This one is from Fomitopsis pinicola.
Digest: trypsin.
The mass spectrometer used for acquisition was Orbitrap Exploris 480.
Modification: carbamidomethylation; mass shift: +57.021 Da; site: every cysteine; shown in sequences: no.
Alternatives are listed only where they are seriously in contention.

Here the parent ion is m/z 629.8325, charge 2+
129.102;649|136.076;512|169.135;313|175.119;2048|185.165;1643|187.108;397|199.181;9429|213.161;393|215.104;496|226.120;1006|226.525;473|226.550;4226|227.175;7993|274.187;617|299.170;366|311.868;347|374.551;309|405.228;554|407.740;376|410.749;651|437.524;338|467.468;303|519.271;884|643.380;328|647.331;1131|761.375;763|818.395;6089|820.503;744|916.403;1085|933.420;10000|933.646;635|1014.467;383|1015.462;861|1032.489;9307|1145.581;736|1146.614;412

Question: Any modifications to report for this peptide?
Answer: No modifications to list.

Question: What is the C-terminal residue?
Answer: Arginine (R)

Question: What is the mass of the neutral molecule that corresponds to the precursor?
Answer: With 1.00728 as the proton mass, (m/z − 1.00728) × 2 = 1257.650 Da.

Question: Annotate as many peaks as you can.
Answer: 175.12 [y1] | 274.19 [y2] | 405.23 [y3] | 519.27 [y4] | 647.33 [y5] | 761.38 [y6] | 818.40 [y7] | 933.42 [y8] | 1032.49 [y9] | 1145.58 [y10] | 227.18 [b2] | 916.40 [y8-NH3] | 1015.46 [y9-NH3] | 199.18 [a2] | 185.17 [int(LV-CO)] | 187.11 [int(VD-CO)] | 213.16 [int(LV)] | 215.10 [int(VD)]

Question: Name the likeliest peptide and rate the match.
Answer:
1) LLVDGNQNMVR [0.99]

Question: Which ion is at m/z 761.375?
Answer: m/z 761.375 is labelled y6, which refers to the last 6 residues (NQNMVR), charge 1+.